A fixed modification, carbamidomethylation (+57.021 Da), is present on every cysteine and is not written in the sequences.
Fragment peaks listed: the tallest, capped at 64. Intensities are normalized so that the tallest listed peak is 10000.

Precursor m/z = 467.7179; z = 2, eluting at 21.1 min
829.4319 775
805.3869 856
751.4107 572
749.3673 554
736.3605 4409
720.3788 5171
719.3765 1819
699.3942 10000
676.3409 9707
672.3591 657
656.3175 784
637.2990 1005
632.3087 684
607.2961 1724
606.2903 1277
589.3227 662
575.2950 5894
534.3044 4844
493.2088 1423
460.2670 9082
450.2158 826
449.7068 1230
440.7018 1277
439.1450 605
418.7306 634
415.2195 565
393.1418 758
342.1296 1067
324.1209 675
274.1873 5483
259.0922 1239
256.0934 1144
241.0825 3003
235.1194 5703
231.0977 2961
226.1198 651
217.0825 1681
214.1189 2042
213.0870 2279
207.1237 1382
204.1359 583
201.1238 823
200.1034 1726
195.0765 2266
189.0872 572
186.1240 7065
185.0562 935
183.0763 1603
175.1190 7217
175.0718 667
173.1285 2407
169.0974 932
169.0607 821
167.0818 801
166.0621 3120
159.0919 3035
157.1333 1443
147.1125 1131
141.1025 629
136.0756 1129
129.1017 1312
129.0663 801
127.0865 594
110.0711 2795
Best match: EETDWVR, 0.99
Elemental formula: C40H59N11O15
Precursor error: +2.2 ppm
Explained intensity: 35%
Bonds covered: 6 of 6
Protein match: Protein canopy homolog 3 (Cnpy3, Q9DAU1)
Position in protein: 38-44
Observed mass: 933.421 Da
Specificity: one end was not made by the enzyme
Matched peaks: y5+ (676.3409) | y3+ (460.2670) | y1+ (175.1190) | y4+ (575.2950) | y2+ (274.1873) | immonium W (159.0919) | b2-H2O+ (241.0825) | a2+ (231.0977) | b2+ (259.0922) | b3-H2O+ (342.1296) | y6+ (805.3869)

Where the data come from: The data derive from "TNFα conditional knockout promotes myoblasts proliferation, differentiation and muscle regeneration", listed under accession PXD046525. This sample is of Mus musculus origin. Sample conditions: material: primary myoblasts; genotype: floxed control (Tnf flox); time: 2 days differentiation; extract: cytoplasmic protein fraction. Peptides were generated by digestion with trypsin. Mass spectrometer: Orbitrap Exploris 480. Fragmentation method: HCD.